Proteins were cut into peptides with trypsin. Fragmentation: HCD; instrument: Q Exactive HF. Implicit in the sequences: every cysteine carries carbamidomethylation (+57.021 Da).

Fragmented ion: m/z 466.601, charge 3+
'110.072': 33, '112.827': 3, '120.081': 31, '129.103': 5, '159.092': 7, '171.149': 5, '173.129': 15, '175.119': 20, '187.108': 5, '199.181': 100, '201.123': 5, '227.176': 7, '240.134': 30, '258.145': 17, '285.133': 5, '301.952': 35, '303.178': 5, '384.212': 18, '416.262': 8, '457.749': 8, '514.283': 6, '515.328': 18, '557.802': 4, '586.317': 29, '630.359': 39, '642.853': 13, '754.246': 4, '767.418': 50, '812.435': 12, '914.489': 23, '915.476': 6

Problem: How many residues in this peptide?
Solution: Residue count: 12.

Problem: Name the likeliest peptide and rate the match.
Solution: {"LLGSLFHDVLQR": "secure, 99%"}

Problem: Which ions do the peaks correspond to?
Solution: 199.18 = a2 | 767.42 = y6 | 630.36 = y5 | 110.07 = immonium H | 120.08 = immonium F | 240.13 = internal-LGS-H2O | 586.32 = y10++ | 914.49 = y7 | 175.12 = y1 | 515.33 = y4 | 384.21 = y6++ | 258.15 = internal-LGS | 173.13 = internal-SL-CO | 642.85 = y11++ | 457.75 = y7++ | 416.26 = y3 | 227.18 = b2 | 514.28 = y8++ | 285.13 = internal-FH | 201.12 = internal-SL | 303.18 = y2 | 557.80 = y9++